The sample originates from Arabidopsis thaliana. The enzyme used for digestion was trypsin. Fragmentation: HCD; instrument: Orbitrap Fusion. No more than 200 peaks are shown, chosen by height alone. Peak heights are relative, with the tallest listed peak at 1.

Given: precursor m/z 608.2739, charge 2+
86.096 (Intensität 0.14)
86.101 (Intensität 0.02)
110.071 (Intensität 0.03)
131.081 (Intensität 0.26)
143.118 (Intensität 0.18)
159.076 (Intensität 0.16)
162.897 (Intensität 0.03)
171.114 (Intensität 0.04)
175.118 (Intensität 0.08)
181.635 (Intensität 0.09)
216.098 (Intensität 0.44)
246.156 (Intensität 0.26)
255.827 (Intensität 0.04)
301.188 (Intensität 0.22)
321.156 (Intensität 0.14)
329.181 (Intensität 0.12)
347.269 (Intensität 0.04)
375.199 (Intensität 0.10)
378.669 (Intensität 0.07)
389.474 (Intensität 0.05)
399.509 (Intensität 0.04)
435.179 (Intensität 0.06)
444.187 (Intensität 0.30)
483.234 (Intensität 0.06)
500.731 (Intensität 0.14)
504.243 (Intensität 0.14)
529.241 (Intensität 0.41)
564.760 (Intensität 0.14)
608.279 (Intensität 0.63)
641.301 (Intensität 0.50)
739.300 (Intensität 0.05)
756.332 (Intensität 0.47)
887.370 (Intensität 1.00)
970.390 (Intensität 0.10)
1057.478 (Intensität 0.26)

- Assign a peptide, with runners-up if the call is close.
  - SAGIMDHEEAR (0.99)

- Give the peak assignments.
  86.10: immonium L/I, 110.07: immonium H, 131.08: a2, 143.12: internal GI-CO, 159.08: b2, 171.11: internal GI, 175.12: y1, 216.10: b3, 246.16: y2, 301.19: a4, 321.16: y5++, 329.18: b4, 375.20: y3, 378.67: y6++, 435.18: y7-H2O++, 444.19: y7++, 500.73: y8++, 504.24: y4, 529.24: y9++, 564.76: y10++, 608.28: p++, 641.30: y5, 739.30: y6-NH3, 756.33: y6, 887.37: y7, 970.39: b9, 1057.48: y9

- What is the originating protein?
  Small ribosomal subunit protein uS8z/uS8w (RPS15AA, P42798), residues 107 to 117; number of other genes with the same peptide: 6.